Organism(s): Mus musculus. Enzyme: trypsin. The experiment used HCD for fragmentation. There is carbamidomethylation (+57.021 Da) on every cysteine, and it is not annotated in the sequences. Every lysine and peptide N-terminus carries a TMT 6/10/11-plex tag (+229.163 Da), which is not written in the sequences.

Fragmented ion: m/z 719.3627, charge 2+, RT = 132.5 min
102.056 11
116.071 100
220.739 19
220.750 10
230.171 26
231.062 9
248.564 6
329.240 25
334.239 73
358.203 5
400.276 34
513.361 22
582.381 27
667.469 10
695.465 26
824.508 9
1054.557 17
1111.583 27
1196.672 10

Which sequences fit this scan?
VALS[Phospho]LEDDGLP (confidence 0.99)

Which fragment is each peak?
[(102.056, "imm E"), (116.071, "y1"), (230.171, "tag ion"), (231.062, "int. DD"), (329.240, "b1"), (400.276, "b2"), (513.361, "b3"), (582.381, "b4-H3PO4"), (695.465, "b5-H3PO4"), (824.508, "b6-H3PO4"), (1054.557, "b8-H3PO4"), (1111.583, "b9-H3PO4")]

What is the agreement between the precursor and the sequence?
The expected m/z is 719.3574, making the error +7.3 ppm.

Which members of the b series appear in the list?
b1, b2 and b3.

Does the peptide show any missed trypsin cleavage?
Zero missed sites.

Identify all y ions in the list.
y1.